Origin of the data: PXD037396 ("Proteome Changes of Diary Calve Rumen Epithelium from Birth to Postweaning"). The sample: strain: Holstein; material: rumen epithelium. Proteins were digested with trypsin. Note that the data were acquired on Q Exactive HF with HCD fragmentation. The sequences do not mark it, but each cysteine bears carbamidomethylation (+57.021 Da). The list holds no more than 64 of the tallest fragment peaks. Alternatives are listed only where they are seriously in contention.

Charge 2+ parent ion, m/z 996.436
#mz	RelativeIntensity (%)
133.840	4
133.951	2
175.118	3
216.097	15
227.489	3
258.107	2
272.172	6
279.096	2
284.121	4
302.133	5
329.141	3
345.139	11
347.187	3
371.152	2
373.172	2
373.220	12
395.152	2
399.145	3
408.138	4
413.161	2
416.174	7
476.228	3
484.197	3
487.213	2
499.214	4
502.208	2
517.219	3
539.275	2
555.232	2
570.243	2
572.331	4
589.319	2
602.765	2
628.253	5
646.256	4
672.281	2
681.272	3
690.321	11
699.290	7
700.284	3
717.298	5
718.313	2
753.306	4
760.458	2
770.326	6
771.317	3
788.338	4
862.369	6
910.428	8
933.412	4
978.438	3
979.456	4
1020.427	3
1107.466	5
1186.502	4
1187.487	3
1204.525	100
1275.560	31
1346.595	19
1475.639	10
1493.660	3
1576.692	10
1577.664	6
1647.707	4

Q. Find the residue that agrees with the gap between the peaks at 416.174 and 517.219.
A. The difference is 101.045, which corresponds to threonine (T), residue mass 101.048.

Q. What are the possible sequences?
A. {"SQEATEAAPSSAGDMADTPR": "confident"}

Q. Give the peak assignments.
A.
175.118	y1 +R
272.172	y2 +P
373.220	y3 +T
690.321	y6 +MAD
862.369	y8 +GD
933.412	y9 +A
1020.427	y10 +S
1107.466	y11 +S
1204.525	y12 +P
602.765	y12²⁺
1275.560	y13 +A
1346.595	y14 +A
1475.639	y15 +E
1576.692	y16 +T
1647.707	y17 +A
216.097	b2 +SQ
345.139	b3 +E
416.174	b4 +A
517.219	b5 +T
646.256	b6 +E
717.298	b7 +A
788.338	b8 +A
502.208	y10-NH3²⁺
1186.502	y12-H2O
1187.487	y12-NH3
399.145	b4-NH3
499.214	b5-H2O
628.253	b6-H2O
699.290	b7-H2O
700.284	b7-NH3
770.326	b8-H2O
771.317	b8-NH3
258.107	int QE
284.121	int EAT-H2O
302.133	int EAT
373.172	int ATEA

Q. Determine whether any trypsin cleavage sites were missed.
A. No missed sites.